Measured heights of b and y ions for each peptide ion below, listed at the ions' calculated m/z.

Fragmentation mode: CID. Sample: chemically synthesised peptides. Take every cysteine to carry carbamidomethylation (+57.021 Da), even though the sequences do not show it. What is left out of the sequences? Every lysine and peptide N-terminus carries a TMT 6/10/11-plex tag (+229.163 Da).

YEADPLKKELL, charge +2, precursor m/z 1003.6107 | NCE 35
393.234:3[b1] 522.276:10[b2] 544.876:2[y5(2+)] 593.313:6[b3] 601.418:3[y6(2+)]
649.944:89[y7(2+)] 707.458:8[y8(2+)] 708.340:100[b4] 731.486:7[y4] 742.976:12[y9(2+)]
817.000:11[b8(2+)] 881.521:38[b9(2+)] 918.477:4[b6] 938.063:33[b10(2+)] 1088.744:4[y5]
1275.735:3[b7] 1298.881:99[y7] 1413.908:5[y8] 1484.945:5[y9] 1613.988:2[y10]

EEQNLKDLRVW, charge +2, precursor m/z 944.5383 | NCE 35
359.213:3[b1] 460.267:3[y3] 488.255:5[b2] 573.351:81[y4] 616.314:2[b3]
658.367:10[b7(2+)] 688.378:4[y5] 700.914:5[y9(2+)] 714.909:4[b8(2+)] 730.357:4[b4]
765.435:11[y10(2+)] 792.959:33[b9(2+)] 842.493:16[b10(2+)] 843.441:5[b5] 1045.636:3[y6]
1158.720:4[y7] 1200.699:6[b6] 1272.763:3[y8] 1315.726:100[b7] 1400.821:4[y9]
1428.810:2[b8] 1529.864:3[y10]

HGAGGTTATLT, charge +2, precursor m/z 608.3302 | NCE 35
355.693:6[b6(2+)] 367.229:3[b1] 406.217:6[b7(2+)] 424.251:3[b2] 441.735:21[b8(2+)]
492.259:100[b9(2+)] 495.288:6[b3] 506.282:6[y5] 548.801:76[b10(2+)] 552.309:3[b4]
710.378:6[b6] 811.426:9[b7] 882.463:18[b8] 983.511:9[b9]

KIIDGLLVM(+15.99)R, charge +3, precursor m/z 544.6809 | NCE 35
350.760:1[b2(2+)] 407.302:2[b3(2+)] 464.815:7[b4(2+)] 523.307:100[y9(2+)] 549.868:1[b6(2+)]
606.410:4[b7(2+)] 655.944:3[b8(2+)] 704.412:2[y6]

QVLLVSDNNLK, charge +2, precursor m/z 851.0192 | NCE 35
358.229:35[b1] 376.276:26[y1] 457.297:40[b2] 489.360:14[y2] 570.381:63[b3]
603.403:10[y3] 672.408:1[y10(2+)] 683.465:88[b4] 717.446:88[y4] 782.534:66[b5]
832.473:18[y5] 869.566:12[b6] 919.505:100[y6] 984.593:61[b7] 1018.573:58[y7]
1098.636:7[b8] 1131.657:49[y8] 1212.679:10[b9] 1244.741:45[y9] 1325.763:11[b10]
1343.810:27[y10]

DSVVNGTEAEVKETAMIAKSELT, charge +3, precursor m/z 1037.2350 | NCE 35
345.197:30[b1] 403.745:5[y5(2+)] 432.229:25[b2] 531.298:30[b3] 630.366:50[b4]
647.368:5[y10(2+)] 744.409:40[b5] 801.430:10[b6] 806.482:40[y5] 844.467:65[b12(2+)]
877.519:75[y6] 890.518:45[y12(2+)] 902.478:20[b7] 908.988:100[b13(2+)] 940.052:65[y13(2+)]
990.603:55[y7] 995.031:100[b15(2+)] 1004.574:75[y14(2+)] 1060.551:75[b16(2+)] 1102.558:10[b9]
1104.614:5[y16(2+)] 1117.093:90[b17(2+)] 1121.644:55[y8] 1152.611:40[b18(2+)] 1155.137:5[y17(2+)]
1183.648:45[y18(2+)] 1192.681:25[y9] 1231.600:60[b10] 1240.670:55[y19(2+)] 1290.204:65[y20(2+)]
1293.729:60[y10] 1330.669:20[b11] 1374.756:15[b20(2+)] 1383.254:45[y22(2+)] 1422.771:45[y11]
1780.029:10[y12]

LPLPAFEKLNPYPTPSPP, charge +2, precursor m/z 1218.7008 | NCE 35
343.254:1[b1] 397.208:3[y4] 440.307:4[b2] 498.256:1[y5] 553.391:6[b3]
595.309:11[y6] 650.444:1[b4] 721.481:2[b5] 734.471:2[b9(2+)] 758.372:1[y7]
791.492:15[b10(2+)] 840.018:12[b11(2+)] 855.425:13[y8] 868.549:3[b6] 921.550:66[b12(2+)]
969.468:6[y9] 970.076:2[b13(2+)] 997.592:5[b7] 999.051:16[y16(2+)] 1020.600:75[b14(2+)]
1047.577:4[y17(2+)] 1112.643:100[b16(2+)] 1161.169:5[b17(2+)] 1354.850:4[b8] 1439.810:2[y11]
1467.934:11[b9] 1568.852:2[y12] 1581.977:30[b10] 1679.030:2[b11] 1842.093:33[b12]
1884.010:4[y15]